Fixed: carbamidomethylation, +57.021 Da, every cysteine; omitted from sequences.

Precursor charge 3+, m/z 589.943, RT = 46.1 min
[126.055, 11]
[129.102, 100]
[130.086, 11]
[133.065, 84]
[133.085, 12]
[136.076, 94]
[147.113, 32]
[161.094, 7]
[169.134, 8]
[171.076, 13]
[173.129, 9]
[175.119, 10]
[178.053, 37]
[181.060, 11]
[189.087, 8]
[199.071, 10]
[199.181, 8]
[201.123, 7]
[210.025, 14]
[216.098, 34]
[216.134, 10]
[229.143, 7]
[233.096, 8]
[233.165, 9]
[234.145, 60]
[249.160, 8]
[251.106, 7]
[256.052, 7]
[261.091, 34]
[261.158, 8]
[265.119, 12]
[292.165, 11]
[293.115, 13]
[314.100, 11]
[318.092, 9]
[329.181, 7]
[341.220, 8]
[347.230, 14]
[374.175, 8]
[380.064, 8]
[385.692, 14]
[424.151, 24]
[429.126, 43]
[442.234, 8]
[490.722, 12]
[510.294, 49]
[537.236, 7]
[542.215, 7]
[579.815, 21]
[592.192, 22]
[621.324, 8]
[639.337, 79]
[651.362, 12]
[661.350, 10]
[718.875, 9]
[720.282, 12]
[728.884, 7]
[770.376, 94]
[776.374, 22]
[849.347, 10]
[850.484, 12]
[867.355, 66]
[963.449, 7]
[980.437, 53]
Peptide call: ESDDYKFLMEYISK, 0.99
Modified residues: none
Formula: C80H118N16O27S
Explained intensity: 74%
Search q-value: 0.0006
Protein match: Small ribosomal subunit protein eS12 (rps12, Q54PX9)
Position in protein: 122-135
Organism: Dictyostelium discoideum
Order taken from the database: E1-S2, K6-F7
Peak annotations: y1-H2O at 129.102, y6 at 770.376, Y immonium at 136.076, y5 at 639.337, b7-H2O at 867.355, y2 at 234.145, b8-H2O at 980.437, y4 at 510.294, b4-H2O at 429.126, internal-ME at 261.091, y1 at 147.113, internal-MEY at 424.151, y12^2 at 776.374, b5-H2O at 592.192, y9^2 at 579.815, y3 at 347.230, y6^2 at 385.692, internal-EY at 293.115, b8-H2O^2 at 490.722, internal-EY-CO at 265.119, b6-H2O at 720.282, y1-NH3 at 130.086, b3-H2O at 314.100, internal-YK at 292.165, y10^2 at 661.350, y2-H2O at 216.134, b2-H2O at 199.071, internal-FL-CO at 233.165, internal-SDD at 318.092, internal-IS-CO at 173.129, internal-LME at 374.175, internal-ME-CO at 233.096, internal-FL at 261.158, y7^2 at 442.234, y5-H2O at 621.324, a2 at 189.087, internal-IS at 201.123, internal-LMEY at 537.236

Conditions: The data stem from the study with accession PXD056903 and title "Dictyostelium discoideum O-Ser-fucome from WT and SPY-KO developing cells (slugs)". The material is from Dictyostelium discoideum. Experimental condition: strain: AX3; genotype: wild type; treatment: immunoprecipitation with anti-O-Ser-fucose antibody; extract: anti-FOS immunoprecipitate. Proteins were digested with trypsin. Acquisition details: instrument Q Exactive Plus, fragmentation HCD.